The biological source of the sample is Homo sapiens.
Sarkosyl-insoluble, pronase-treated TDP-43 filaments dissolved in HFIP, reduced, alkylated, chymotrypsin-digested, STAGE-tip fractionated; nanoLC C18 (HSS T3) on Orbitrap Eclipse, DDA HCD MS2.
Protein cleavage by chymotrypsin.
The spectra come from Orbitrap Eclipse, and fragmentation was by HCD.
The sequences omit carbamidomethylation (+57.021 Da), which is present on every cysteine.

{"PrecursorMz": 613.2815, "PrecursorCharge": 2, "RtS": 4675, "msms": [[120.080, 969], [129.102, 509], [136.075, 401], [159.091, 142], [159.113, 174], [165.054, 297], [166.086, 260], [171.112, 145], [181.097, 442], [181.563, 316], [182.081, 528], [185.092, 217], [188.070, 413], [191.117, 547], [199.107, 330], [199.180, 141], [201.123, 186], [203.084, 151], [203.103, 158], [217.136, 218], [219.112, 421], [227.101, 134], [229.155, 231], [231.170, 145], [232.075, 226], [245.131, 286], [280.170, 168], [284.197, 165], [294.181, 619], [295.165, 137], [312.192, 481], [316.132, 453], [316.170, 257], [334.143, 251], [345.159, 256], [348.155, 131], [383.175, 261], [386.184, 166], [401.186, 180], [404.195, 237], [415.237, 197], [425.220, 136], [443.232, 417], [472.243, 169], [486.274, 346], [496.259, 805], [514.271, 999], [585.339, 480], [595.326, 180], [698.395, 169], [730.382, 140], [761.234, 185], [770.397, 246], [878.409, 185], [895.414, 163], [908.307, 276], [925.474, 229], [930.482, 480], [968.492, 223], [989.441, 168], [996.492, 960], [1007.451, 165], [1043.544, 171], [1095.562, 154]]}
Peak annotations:
mz,ion
166.086,y1 +F
404.195,y3 +HT
878.409,y7
1007.451,y8 +E
219.112,b2 +FA
348.155,b3 +E
386.184,y3-H2O
989.441,y8-H2O
191.117,a2
120.080,F immonium
Rank 1: FAETMELHTF
Assignment confidence: fairly high
PTMs: none; Elemental formula: C56H80N12O17S; Monoisotopic mass: 1224.5485 Da; Precursor error: -0.1 ppm; Explained intensity: 17%; Bond coverage: 4 of 9; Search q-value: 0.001; Protein: Protein spire homolog 1 (SPIRE1, Q08AE8); Protein positions: 225-234; Taxon: Homo sapiens